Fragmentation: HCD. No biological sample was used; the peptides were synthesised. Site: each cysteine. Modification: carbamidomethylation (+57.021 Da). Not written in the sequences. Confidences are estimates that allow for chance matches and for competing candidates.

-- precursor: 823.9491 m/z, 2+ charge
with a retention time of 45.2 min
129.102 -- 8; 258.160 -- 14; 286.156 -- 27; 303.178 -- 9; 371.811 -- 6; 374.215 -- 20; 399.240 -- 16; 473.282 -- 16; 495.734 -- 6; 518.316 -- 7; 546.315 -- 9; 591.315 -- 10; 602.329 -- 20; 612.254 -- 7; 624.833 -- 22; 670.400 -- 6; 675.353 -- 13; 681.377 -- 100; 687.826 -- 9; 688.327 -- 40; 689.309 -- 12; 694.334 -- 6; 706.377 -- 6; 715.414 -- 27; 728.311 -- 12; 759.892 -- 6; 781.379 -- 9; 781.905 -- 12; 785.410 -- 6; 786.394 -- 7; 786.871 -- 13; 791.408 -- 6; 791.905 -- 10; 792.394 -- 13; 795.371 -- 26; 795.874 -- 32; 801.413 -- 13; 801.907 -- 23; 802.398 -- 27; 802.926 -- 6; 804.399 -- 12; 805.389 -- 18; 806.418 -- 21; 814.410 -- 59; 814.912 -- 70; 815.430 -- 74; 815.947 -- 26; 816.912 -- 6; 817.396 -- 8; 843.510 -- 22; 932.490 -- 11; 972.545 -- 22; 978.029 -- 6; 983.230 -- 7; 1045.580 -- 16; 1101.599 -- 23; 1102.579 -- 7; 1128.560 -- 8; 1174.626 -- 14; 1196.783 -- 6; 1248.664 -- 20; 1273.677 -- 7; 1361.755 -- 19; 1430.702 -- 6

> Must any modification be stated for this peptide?
No modifications to list.

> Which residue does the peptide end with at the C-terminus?
Arginine, R.

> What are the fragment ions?
303.178 → y3
374.215 → y4
473.282 → y5
602.329 → y6
715.414 → y7
843.510 → y8
972.545 → y9
1101.599 → y10
1248.664 → y11
624.833 → y11++
1361.755 → y12
681.377 → y12++
286.156 → b2
399.240 → b3
546.315 → b4
675.353 → b5
804.399 → b6
932.490 → b7
1045.580 → b8
1174.626 → b9
1273.677 → b10
786.394 → b6-H2O
258.160 → a2
518.316 → a4
815.430 → precursor-NH3++

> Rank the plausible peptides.
WVLFEEKLEVAAGR
Est. probability: 0.98

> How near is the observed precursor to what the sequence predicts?
The deviation from the calculated m/z of 823.9487 is +0.5 ppm.

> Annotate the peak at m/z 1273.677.
The peak at m/z 1273.677 is the ion b10, which here means the first 10 residues (WVLFEEKLEV), charge 1+.